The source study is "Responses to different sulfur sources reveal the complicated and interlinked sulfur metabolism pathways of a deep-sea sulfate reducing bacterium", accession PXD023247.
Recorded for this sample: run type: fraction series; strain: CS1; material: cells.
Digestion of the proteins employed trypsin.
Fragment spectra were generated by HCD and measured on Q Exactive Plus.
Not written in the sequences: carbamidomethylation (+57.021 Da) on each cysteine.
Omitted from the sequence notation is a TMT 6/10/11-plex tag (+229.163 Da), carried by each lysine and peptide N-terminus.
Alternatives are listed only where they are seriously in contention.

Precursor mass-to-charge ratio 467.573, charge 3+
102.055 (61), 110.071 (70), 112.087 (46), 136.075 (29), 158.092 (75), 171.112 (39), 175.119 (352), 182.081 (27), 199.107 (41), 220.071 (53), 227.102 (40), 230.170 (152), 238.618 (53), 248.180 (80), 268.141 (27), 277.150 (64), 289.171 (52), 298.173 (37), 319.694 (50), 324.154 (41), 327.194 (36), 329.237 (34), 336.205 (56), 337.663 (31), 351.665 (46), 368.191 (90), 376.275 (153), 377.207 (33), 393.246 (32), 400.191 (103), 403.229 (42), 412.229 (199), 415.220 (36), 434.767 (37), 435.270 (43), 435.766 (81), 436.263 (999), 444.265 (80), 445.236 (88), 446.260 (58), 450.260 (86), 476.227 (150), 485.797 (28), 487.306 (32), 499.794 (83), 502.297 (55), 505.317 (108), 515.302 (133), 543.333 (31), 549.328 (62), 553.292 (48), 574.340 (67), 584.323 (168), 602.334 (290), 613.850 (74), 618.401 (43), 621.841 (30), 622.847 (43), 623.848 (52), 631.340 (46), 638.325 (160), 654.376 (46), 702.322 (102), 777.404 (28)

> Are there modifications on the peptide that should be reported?
Yes, the peptide carries oxidation on M10.

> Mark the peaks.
{"y1": 175.12, "b4": 602.33, "y4-64": 412.23, "b4-18": 584.32, "y6-64": 638.33, "intact tag": 230.17, "y4": 476.23, "b3": 515.30, "y7^2": 400.19, "y6": 702.32, "y7-64^2": 368.19, "b2": 444.27, "y1-17": 158.09, "a4": 574.34, "Imm-E": 102.06, "y4^2": 238.62, "y6^2": 351.67, "Imm-R-17": 112.09, "int(PPE)": 324.15, "b1": 329.24, "a3": 487.31}

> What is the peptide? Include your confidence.
#1 VDASPPEPGM(+15.99)R, 98%

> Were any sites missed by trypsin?
Missed sites: 0.

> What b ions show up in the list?
b1, b2, b3 and b4.

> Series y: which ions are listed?
y1, y4, y6 and y7.

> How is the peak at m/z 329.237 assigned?
m/z 329.237, ion b1, the first residue (V), charge 1+.